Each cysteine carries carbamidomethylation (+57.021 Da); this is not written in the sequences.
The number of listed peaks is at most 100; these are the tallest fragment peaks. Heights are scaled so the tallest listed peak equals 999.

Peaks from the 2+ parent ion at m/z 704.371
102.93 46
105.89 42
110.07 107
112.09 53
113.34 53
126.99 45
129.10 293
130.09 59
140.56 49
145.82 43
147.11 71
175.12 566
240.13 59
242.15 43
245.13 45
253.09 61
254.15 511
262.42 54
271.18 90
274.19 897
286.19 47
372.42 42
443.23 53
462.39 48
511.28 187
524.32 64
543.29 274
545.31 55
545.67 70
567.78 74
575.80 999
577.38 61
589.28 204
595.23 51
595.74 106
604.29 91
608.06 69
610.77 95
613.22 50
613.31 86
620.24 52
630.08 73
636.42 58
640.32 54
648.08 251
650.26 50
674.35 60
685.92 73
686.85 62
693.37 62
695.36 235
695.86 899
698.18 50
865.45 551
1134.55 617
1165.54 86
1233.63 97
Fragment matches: y1 +R at 175.12 | y2 +V at 274.19 | y9 at 865.45 | y10++ +R at 511.28 | y11++ +E at 575.80 | y12++ +E at 640.32 | b4 at 543.29 | b11 at 1134.55 | b11++ at 567.78 | b12 +V at 1233.63 | y4-NH3 at 443.23 | b2-H2O at 240.13 | precursor-H2O++ at 695.36 | precursor-NH3++ at 695.86 | imm R-NH3 at 112.09
ID: KEERPGPGPGEVR
Reliability: 0.99
Elemental formula: C59H98N20O20 | Share of listed intensity explained: 61% | Cleavages seen: 6 of 12 | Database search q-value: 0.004 | Source protein: F-box only protein 46 (Fbxo46, Q8BG80) | Organism: Mus musculus | Neutral mass: 1406.727 Da | Residues whose order the peaks leave open: P5-E11

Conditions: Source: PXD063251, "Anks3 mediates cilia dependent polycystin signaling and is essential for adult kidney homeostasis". The sample material stems from Mus musculus. Experimental condition: strain: Pkd1 flox/flox; Pax8rtTA; TetOCre; material: primary kidney cell culture; extract: anti-Anks3 immunoprecipitate, 75 kDa gel band. For digestion, trypsin was used. Mass spectrometer: Q Exactive Plus.